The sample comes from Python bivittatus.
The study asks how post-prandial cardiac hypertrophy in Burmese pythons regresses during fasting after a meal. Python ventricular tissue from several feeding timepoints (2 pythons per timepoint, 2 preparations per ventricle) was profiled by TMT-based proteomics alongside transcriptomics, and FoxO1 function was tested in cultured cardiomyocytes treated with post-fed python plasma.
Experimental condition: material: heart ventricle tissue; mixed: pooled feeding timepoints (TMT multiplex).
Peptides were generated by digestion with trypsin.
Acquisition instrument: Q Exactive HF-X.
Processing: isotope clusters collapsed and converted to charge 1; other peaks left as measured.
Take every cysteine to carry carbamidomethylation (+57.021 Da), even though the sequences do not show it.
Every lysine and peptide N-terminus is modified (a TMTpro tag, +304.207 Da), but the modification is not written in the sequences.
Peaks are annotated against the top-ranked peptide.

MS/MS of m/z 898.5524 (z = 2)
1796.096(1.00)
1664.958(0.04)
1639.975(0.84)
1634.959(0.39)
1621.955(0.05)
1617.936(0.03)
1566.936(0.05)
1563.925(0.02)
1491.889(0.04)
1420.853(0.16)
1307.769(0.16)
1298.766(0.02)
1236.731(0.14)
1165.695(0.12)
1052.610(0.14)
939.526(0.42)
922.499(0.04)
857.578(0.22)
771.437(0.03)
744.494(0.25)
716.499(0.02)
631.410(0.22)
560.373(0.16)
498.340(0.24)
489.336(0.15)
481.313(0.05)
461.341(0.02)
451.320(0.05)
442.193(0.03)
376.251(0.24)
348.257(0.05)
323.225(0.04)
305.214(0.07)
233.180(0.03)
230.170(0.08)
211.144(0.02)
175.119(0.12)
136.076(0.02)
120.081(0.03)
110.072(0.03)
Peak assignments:
  175.119 y1 +R
  498.340 y4 +PLI
  771.437 y7 +GSE
  939.526 y9 +PA
  1052.610 y10 +L
  1165.695 y11 +L
  1236.731 y12 +A
  1307.769 y13 +A
  1420.853 y14 +L
  376.251 b1 +A
  489.336 b2 +L
  560.373 b3 +A
  631.410 b4 +A
  744.494 b5 +L
  857.578 b6 +L
  1298.766 b11
  481.313 y4-NH3
  922.499 y9-NH3
  348.257 a1
  461.341 a2
  716.499 a5
  1796.096 prec
  211.144 internal-LP
  442.193 internal-PAGSE
  305.214 whole tag
Candidate: ALAALLPAGSEPLIR
Confidence in the match: very high, 99%
Mods: only the fixed ones
Molecular formula: C76[13C]7H143N19[15N]2O22
Precursor error: +0.6 ppm
Share of listed intensity explained: 70%
Order taken from the database: P7-A8, G9-E11, P12-I14